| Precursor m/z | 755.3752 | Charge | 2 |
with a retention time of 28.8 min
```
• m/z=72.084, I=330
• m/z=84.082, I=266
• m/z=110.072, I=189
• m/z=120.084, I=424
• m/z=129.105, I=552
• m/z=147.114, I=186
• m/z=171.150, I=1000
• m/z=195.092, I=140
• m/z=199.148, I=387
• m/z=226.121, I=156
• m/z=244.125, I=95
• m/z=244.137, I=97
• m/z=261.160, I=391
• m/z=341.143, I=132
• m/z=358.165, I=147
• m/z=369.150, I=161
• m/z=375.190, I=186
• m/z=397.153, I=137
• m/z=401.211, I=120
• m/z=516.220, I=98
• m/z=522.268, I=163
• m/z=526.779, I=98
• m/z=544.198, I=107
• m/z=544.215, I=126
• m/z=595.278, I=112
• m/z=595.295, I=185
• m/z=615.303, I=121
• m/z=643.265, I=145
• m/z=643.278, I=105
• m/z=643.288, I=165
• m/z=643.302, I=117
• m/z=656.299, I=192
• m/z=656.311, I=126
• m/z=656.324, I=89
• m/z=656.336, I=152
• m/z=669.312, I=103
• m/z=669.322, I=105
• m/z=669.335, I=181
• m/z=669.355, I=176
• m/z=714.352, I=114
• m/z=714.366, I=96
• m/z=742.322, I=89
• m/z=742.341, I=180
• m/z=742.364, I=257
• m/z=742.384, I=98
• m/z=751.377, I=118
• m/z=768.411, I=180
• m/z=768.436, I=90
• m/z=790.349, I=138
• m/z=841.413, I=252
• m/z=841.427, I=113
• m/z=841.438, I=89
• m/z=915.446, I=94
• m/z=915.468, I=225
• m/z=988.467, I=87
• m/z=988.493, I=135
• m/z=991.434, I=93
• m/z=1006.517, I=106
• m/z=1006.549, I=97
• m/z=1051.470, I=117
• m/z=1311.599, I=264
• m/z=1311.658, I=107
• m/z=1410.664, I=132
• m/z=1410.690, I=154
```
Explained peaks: {"147.114": "y1 +K", "261.160": "y2 +N", "522.268": "y4 +FN", "669.335": "y5 +F", "768.411": "y6 +V", "915.468": "y7 +F", "526.779": "y8++ +H", "1311.599": "y11 +SDG", "656.311": "y11++", "1410.690": "y12 +V", "199.148": "b2 +VV", "401.211": "b4 +SD", "595.278": "b6 +GH", "742.341": "b7 +F", "841.427": "b8 +V", "988.493": "b9 +F", "244.125": "y2-NH3", "358.165": "y3-NH3", "751.377": "y6-NH3", "171.150": "a2", "714.366": "a7", "72.084": "imm(V)", "84.082": "imm(K-NH3)", "110.072": "imm(H)", "120.084": "imm(F)"}
What it could be:
1. VVSDGHFVFFNNK 99%
Cleavages seen: 10 of 12 | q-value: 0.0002 | Order not shown by the fragments: S3-D4, F10-N11

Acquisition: Species of origin: Streptomyces globisporus. Sample details: material: mycelium; setting: rhizosphere isolate of wild medicinal plants; medium: ISP-4 broth; time: 3 days growth; extract: intracellular proteins, tryptic digest. The peptides come from proteins digested with trypsin. Source instrument: TripleTOF 5600.